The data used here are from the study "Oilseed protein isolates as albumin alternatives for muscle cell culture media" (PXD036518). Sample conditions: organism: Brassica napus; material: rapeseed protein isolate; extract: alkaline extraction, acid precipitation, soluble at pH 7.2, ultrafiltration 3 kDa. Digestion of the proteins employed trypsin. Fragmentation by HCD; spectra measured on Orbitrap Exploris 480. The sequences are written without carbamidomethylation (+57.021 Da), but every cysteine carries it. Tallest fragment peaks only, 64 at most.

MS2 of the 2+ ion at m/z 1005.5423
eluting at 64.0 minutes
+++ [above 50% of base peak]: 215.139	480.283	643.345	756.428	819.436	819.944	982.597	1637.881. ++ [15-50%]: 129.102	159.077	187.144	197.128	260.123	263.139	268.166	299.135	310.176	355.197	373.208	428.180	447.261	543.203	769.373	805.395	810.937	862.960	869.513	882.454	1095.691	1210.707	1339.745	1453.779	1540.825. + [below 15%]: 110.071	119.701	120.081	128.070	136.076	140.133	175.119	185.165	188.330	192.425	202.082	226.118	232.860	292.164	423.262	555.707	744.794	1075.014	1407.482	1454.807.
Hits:
1. LTASPSNEDLLILYGLYK 0.99
Modifications: none
Share of listed intensity explained: 78%
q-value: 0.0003
Residues the ladder does not order: L1-T2, Y17-K18
Annotated peaks: 310.176 y2 | 423.262 y3 | 480.283 y4 | 643.345 y5 | 756.428 y6 | 869.513 y7 | 982.597 y8 | 1095.691 y9 | 1210.707 y10 | 1339.745 y11 | 1453.779 y12 | 1540.825 y13 | 1637.881 y14 | 819.436 y14++ | 862.960 y15++ | 215.139 b2 | 373.208 b4 | 129.102 y1-H2O | 292.164 y2-H2O | 810.937 y14-NH3++ | 197.128 b2-H2O | 268.166 b3-H2O | 355.197 b4-H2O | 187.144 a2 | 159.077 internal-AS | 202.082 internal-SN | 260.123 internal-TAS | 299.135 internal-PSN | 428.180 internal-PSNE | 447.261 internal-ILYG | 543.203 internal-PSNED | 136.076 immonium Y | 819.944 y14++ M+1